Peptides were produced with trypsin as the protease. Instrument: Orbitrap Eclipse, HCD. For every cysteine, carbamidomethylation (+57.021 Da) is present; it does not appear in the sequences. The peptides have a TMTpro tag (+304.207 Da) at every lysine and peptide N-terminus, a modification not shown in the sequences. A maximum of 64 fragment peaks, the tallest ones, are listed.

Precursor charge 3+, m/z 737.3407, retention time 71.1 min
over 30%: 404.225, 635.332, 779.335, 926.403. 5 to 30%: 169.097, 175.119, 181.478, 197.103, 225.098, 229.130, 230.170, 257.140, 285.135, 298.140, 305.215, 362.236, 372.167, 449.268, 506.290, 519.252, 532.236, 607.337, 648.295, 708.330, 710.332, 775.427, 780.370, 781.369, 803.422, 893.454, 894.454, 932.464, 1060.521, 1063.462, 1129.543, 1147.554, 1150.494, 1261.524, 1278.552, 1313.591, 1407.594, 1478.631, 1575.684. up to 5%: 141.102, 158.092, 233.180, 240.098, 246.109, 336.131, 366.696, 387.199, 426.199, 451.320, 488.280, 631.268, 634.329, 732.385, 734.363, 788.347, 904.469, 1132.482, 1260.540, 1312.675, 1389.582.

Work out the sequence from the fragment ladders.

Charge 3+ and m/z 737.3407 put the neutral mass of the precursor at 2209.000 Da.

y ions read from the C-terminal end; the starting point is water plus a proton (19.018):
y1 175.119: +156.101 = R
y 404.225: +229.106 = maybe Q + T; order not shown
y 519.252: +115.027 = D
y 648.295: +129.043 = E
y 779.335: +131.040 = M
y 926.403: +147.068 = F
y 1063.462: +137.059 = H
y 1150.494: +87.032 = S
y 1278.552: +128.058 = Q
y 1407.594: +129.042 = E
y 1478.631: +71.037 = A
y 1575.684: +97.053 = P
Delta mass, final y ion to intact peptide (MH+): 634.32 = a gap, not read here

b ions read from the N-terminal end; the starting point is a proton (1.007):
b1 362.236: +361.229 = G with the terminal +304.21
b2 449.268: +87.032 = S
b3 506.290: +57.022 = G
b4 635.332: +129.042 = E
b5 732.385: +97.053 = P
b6 803.422: +71.037 = A
b7 932.464: +129.042 = E
b8 1060.521: +128.057 = Q
b9 1147.554: +87.033 = S

So far the sequence reads GSGEPAEQSHFMED<229.106>R, with masses in place of the unread parts.

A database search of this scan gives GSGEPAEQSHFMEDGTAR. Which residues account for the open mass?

- GTA: calculated 229.106, observed 229.106
The peptide's calculated mass is 2209.003 Da.

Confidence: 99%
Peak annotations:
mz,ion
141.102,int. PA-CO
158.092,y1-NH3
169.097,int. PA
175.119,y1
197.103,int. SH-CO
225.098,int. SH
229.130,y2-NH3
257.140,int. HF-CO
285.135,int. HF
298.140,int. EPA
305.215,cleaved tag
362.236,b1
372.167,int. SHF
387.199,y4-NH3
404.225,y4
426.199,int. PAEQ
449.268,b2
488.280,b3-H2O
506.290,b3
519.252,y5
532.236,y9++
607.337,a4
631.268,y6-NH3
635.332,b4
648.295,y6
732.385,b5
775.427,a6
779.335,y7
788.347,y14++
803.422,b6
904.469,a7
926.403,y8
932.464,b7
1060.521,b8
1063.462,y9
1129.543,b9-H2O
1132.482,y10-H2O
1147.554,b9
1150.494,y10
1260.540,y11-H2O
1261.524,y11-NH3
1278.552,y11
1389.582,y12-H2O
1407.594,y12
1478.631,y13
1575.684,y14